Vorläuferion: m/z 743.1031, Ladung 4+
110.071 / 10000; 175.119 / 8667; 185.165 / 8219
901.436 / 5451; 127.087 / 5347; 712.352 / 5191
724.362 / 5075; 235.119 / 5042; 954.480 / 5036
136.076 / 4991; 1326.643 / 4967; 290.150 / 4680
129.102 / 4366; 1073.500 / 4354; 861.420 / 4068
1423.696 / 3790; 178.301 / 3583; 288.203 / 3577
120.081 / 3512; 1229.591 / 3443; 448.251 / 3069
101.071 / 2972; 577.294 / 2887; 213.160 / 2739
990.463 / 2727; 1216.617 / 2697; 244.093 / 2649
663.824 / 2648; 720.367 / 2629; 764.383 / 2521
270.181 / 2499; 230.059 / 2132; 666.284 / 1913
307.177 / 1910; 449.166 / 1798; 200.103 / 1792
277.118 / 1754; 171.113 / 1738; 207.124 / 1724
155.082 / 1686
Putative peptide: VLGAQADPHGKFNM(ox)PPGVM(ox)EHFETATR (0.90)
Mods: oxidation on M14 and oxidation on M19
Formula: C129H197N37O40S2
Monoisotopic mass: 2968.3960 Da
Precursor error: -4.3 ppm
Order taken from the database: V1-L2, A4-M19, T24-T26
Peak labels: 175.12 = y1, 448.25 = y4, 577.29 = y5, 724.36 = y6, 861.42 = y7, 990.46 = y8, 213.16 = b2, 270.18 = b3, 1073.50 = y9-CH4SO, 1229.59 = y11-CH4SO, 1326.64 = y12-CH4SO, 1423.70 = y13-CH4SO, 185.17 = a2, 101.07 = Q immonium, 110.07 = H immonium, 120.08 = F immonium

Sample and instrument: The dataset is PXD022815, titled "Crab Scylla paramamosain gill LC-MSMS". This one is from Scylla paramamosain. Digestion of the proteins employed trypsin. Spectra from Orbitrap Fusion Lumos, fragmentation method HCD.